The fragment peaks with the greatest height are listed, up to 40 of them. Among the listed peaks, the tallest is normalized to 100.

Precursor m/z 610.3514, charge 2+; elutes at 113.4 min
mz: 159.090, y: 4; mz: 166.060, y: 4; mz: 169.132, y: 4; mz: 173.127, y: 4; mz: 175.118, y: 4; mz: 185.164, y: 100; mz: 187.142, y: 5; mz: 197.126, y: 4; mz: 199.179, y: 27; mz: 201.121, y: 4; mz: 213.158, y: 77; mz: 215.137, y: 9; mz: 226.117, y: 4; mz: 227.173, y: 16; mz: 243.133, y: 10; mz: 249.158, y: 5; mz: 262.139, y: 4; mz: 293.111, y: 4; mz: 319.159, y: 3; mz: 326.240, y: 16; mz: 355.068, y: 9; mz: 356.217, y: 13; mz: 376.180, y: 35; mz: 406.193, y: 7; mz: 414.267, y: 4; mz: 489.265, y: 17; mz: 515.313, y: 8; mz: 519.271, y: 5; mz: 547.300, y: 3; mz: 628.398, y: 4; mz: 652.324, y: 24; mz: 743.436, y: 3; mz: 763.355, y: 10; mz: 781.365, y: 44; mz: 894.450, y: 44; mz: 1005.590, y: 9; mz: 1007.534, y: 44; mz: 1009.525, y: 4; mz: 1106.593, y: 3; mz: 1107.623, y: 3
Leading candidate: LVIIEYLGGDK
ID confidence: 0.99
Molecular formula: C57H94N12O17
Calculated mass: 1218.6860 Da
Cleavages seen: 9 of 10
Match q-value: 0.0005
Measured neutral mass: 1218.688 Da
Order not shown by the fragments: D10-K11
Interpreted peaks: 185.16 [a2+] | 213.16 [b2+] | 894.45 [y8+] | 1007.53 [y9+] | 781.37 [y7+] | 376.18 [y4+] | 199.18 [int. II-CO] | 652.32 [y6+] | 489.27 [y5+] | 326.24 [b3+] | 227.17 [int. II] | 356.22 [int. IIE] | 763.36 [y7-H2O+] | 243.13 [int. IE] | 215.14 [int. IE-CO] | 406.19 [int. IEY] | 262.14 [y2+] | 293.11 [int. EY] | 319.16 [y3+] | 1106.59 [y10+]

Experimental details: For digestion, trypsin was used. Spectra were recorded on Q Exactive using HCD fragmentation.